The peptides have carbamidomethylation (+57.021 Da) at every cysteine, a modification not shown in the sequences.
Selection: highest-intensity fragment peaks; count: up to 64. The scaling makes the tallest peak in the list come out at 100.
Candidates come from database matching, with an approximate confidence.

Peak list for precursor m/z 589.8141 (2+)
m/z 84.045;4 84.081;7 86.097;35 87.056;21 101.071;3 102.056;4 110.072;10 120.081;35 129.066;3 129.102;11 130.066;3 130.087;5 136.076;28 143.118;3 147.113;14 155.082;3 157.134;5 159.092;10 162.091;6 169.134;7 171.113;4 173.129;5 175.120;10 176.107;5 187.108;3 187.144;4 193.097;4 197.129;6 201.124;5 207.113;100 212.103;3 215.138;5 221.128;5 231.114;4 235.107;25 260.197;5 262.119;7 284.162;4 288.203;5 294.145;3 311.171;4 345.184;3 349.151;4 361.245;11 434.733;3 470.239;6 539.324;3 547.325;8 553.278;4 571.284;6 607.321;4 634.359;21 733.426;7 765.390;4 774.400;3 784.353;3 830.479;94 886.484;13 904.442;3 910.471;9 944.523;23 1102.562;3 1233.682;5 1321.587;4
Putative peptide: SFNPVSWTLK
Probability: 0.99
Precursor error: +0.4 ppm; Bonds covered: 8 of 9; Organism: Sordaria macrospora; Neutral mass: 1177.614 Da; Residues whose order the peaks leave open: S1-F2
Fragment assignments: imm. K-NH3 84.081, imm. L/I 86.097, imm. N 87.056, imm. F 120.081, y1-H2O 129.102, y1-NH3 130.087, y1 147.113, imm. W 159.092, int(PV-CO) 169.134, int(VS) 187.108, int(TL-CO) 187.144, int(PV) 197.129, a2 207.113, int(NP) 212.103, int(TL) 215.138, b2 235.107, y2 260.197, int(FN) 262.119, int(PVS) 284.162, int(NPV) 311.171, b3 349.151, y3 361.245, int(PVSW) 470.239, y4 547.325, int(PVSWT) 571.284, y5 634.359, y6 733.426, y7 830.479, y8 944.523

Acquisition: Sample origin: Sordaria macrospora. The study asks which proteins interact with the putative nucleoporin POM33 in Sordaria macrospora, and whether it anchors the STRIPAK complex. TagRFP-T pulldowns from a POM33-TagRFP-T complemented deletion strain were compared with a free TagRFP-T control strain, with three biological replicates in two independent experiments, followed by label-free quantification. Conditions of this sample: material: mycelium; medium: biomalt maize medium (BMM), liquid; time: 3 days growth; extract: anti-TagRFP-T pulldown, in-gel tryptic digest. Proteolysis was carried out with trypsin. The experiment used Q Exactive HF as its mass spectrometer. The peak lists were processed by MaxQuant, which moves fragments of known charge to their 1+ m/z.